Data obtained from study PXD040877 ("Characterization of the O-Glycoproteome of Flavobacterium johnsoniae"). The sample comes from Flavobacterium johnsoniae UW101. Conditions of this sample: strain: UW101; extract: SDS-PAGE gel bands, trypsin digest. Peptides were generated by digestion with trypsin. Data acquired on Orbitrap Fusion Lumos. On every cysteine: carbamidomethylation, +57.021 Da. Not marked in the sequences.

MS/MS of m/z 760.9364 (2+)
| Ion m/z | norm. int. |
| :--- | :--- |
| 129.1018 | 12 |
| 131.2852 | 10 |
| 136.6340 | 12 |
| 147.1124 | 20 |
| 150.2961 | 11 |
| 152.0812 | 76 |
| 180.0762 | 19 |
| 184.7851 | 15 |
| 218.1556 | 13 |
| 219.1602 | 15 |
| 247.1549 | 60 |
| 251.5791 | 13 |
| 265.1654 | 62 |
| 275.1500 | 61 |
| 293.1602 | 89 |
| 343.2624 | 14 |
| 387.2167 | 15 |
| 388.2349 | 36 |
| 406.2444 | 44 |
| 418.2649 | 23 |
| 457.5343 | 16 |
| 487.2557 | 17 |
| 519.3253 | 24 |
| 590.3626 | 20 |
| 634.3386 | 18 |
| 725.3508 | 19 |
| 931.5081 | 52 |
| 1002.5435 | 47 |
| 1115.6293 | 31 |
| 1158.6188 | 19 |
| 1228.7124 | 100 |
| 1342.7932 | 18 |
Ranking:
* (ac)-HILIAPTVSESALK (80%)
Precursor neutral mass: 1519.858 Da
Fragment ions: 129.1018 (y1-H2O), 147.1124 (y1), 152.0812 (a1), 180.0762 (b1), 265.1654 (a2), 275.1500 (b2-H2O), 293.1602 (b2), 388.2349 (b3-H2O), 406.2444 (b3), 418.2649 (y4), 519.3253 (b4), 590.3626 (b5), 634.3386 (y6), 931.5081 (y9), 1002.5435 (y10), 1115.6293 (y11), 1228.7124 (y12)